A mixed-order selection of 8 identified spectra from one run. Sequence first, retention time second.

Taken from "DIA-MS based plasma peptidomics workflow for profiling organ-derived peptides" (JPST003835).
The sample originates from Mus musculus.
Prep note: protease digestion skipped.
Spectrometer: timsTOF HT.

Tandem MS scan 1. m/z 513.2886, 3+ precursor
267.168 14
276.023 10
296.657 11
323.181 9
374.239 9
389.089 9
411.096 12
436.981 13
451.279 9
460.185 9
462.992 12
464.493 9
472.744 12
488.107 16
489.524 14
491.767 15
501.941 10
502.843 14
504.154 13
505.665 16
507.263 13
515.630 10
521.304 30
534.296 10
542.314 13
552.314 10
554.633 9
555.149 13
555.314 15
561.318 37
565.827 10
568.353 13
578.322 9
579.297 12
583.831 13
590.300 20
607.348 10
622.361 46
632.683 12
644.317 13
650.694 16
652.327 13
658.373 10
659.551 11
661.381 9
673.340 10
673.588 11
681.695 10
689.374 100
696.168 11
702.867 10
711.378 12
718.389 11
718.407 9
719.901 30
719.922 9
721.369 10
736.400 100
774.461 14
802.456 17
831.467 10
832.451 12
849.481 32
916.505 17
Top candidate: VSRAFQINTFNLK (almost certain)
Ions assigned:
374.239,y3
521.304,y4
561.318,b5
622.361,y5
661.381,a6
689.374,b6
711.378,y12-NH3^2
718.389,y6-H2O
719.901,y12^2
736.400,y6
774.461,a7
802.456,b7
831.467,y7-H2O
832.451,y7-NH3
849.481,y7
916.505,b8
RT: 30.0 min

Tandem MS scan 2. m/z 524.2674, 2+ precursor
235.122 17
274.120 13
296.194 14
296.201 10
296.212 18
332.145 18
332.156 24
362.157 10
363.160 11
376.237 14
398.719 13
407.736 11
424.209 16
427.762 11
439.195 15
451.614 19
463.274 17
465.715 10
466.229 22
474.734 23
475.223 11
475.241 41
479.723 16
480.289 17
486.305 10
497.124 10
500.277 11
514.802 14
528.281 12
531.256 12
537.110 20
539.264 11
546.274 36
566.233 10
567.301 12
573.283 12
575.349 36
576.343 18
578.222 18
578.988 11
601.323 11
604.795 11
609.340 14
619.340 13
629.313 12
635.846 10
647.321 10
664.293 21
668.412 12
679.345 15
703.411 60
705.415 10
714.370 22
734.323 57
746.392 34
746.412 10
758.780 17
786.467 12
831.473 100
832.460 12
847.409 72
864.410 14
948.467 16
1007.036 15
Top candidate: VTLASHHPAD (almost certain)
Ions assigned:
296.194,b3-H2O
332.145,y6^2
362.157,int(SHH)
424.209,y8^2
439.195,y4
474.734,y9^2
609.340,b6
734.323,y7
746.392,b7
847.409,y8
948.467,y9
RT: 6.7 min

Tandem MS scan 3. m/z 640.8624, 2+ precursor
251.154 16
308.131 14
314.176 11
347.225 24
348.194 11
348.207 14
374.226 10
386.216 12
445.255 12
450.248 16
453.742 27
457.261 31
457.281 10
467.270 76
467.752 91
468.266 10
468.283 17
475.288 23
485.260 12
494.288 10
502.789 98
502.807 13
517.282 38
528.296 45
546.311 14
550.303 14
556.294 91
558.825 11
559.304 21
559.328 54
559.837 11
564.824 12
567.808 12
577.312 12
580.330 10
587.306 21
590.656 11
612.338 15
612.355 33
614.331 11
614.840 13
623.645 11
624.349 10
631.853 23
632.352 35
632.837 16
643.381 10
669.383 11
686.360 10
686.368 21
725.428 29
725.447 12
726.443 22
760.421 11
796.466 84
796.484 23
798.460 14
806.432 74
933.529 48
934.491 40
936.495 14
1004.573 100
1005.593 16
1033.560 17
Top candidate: YLAHAIHQVTK (almost certain)
Ions assigned:
347.225,y3
348.194,b3
450.248,int(AIHQ)
457.281,y4-H2O
467.270,y8^2
467.752,b8^2
475.288,y4
485.260,b4
502.789,y9^2
517.282,b9^2
528.296,a5
556.294,b5
559.304,b10-NH3^2
559.328,y10^2
567.808,b10^2
612.338,y5
631.853,precursor-H2O^2
632.352,precursor-NH3^2
669.383,b6
725.428,y6
796.466,y7
806.432,b7
933.529,y8
934.491,b8
1004.573,y9
1033.560,b9
RT: 9.2 min

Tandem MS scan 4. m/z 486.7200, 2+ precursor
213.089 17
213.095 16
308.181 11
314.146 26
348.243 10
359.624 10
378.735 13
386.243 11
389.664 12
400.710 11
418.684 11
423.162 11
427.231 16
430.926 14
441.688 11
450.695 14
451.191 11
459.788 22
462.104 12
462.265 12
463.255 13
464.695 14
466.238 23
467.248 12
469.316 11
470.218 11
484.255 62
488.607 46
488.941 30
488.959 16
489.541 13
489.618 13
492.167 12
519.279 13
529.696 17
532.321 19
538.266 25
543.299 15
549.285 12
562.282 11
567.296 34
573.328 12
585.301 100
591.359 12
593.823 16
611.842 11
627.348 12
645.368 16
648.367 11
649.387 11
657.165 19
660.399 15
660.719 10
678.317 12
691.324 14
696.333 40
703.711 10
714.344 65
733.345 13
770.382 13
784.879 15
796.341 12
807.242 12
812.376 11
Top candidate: EEETGLHTG (almost certain)
Ions assigned:
314.146,y3
427.231,y4
466.238,y5-H2O
484.255,y5
585.301,y6
696.333,y7-H2O
714.344,y7
RT: 6.7 min

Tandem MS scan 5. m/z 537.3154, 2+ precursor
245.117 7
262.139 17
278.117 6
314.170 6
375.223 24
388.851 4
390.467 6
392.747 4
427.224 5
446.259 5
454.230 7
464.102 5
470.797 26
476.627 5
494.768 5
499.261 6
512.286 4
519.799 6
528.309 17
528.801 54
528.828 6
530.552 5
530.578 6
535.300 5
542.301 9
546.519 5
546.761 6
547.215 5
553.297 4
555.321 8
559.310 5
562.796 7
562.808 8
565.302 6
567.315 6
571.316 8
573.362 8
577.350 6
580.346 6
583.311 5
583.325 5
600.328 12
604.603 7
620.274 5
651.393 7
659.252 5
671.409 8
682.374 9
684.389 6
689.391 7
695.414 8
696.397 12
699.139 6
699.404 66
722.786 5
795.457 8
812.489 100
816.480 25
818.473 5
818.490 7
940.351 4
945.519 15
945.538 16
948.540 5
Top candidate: KEKDVVIKD (almost certain)
Ions assigned:
245.117,y2-NH3
262.139,y2
314.170,int(DVV)
375.223,y3
470.797,b8^2
528.309,precursor-H2O^2
528.801,precursor-NH3^2
573.362,y5
583.311,b5-NH3
600.328,b5
671.409,a6
682.374,b6-NH3
699.404,b6
795.457,b7-NH3
812.489,b7
816.480,y7
945.519,y8
RT: 6.2 min

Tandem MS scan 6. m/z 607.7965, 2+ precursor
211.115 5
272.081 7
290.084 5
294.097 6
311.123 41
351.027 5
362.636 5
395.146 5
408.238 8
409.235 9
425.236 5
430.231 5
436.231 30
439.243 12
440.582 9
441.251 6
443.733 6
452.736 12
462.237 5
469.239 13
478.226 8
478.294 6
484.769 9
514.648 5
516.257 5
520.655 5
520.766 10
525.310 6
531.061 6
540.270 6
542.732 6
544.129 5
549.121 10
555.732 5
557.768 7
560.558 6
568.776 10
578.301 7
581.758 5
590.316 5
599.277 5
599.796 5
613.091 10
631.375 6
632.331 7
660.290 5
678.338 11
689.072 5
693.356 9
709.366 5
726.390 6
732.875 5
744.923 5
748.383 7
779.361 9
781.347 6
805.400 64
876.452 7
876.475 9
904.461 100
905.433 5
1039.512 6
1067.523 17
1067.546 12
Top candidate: GIQHPGSAGVYE (almost certain)
Ions assigned:
311.123,y2
408.238,a4
436.231,b4
443.733,b10-H2O^2
452.736,b10^2
469.239,int(PGSAGV)
516.257,b5-NH3
590.316,b6
599.277,precursor-NH3^2
748.383,b8
779.361,y8
805.400,b9
876.475,a10
904.461,b10
1067.523,b11
RT: 12.4 min

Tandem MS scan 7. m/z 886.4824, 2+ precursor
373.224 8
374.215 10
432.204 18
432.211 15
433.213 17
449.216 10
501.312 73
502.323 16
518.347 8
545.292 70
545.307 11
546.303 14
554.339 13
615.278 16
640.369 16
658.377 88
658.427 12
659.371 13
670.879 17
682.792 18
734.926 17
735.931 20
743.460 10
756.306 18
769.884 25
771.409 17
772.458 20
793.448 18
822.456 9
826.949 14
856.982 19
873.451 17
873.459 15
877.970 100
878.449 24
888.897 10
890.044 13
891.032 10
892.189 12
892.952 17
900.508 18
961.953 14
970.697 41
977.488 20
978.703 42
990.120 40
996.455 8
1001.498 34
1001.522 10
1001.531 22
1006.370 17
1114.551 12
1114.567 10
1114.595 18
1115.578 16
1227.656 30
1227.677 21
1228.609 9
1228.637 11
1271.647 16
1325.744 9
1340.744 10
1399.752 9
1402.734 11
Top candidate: STDKLIIENQEKPRT (almost certain)
Ions assigned:
373.224,y3
432.211,b4
501.312,y4
545.292,b5
640.369,b6-H2O
658.377,b6
670.879,y11^2
734.926,y12^2
826.949,b14^2
877.970,precursor-NH3^2
900.508,b8
1001.498,y8
1114.595,y9
1227.677,y10
1271.647,b11
1340.744,y11
1399.752,b12
RT: 12.6 min

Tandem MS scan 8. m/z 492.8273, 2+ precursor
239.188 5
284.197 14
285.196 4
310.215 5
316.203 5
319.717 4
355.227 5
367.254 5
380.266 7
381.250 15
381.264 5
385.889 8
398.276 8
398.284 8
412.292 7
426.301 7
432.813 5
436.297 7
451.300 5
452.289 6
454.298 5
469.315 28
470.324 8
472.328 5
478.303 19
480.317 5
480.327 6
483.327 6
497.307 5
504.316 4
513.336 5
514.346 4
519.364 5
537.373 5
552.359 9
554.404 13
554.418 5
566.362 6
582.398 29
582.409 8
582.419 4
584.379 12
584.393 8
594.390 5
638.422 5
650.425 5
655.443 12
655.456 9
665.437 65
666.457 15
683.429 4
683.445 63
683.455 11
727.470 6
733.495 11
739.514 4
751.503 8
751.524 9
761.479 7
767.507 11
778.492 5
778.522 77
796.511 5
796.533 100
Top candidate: GKLVALTLLG (almost certain)
Ions assigned:
284.197,y3-H2O
380.266,b4-H2O
381.250,b4-NH3
398.276,b4
412.292,int(KLVA)
451.300,b5-H2O
452.289,b5-NH3
469.315,b5
554.404,a6
582.398,b6
655.456,a7
665.437,b7-H2O
683.445,b7
778.522,b8-H2O
796.533,b8
RT: 41.5 min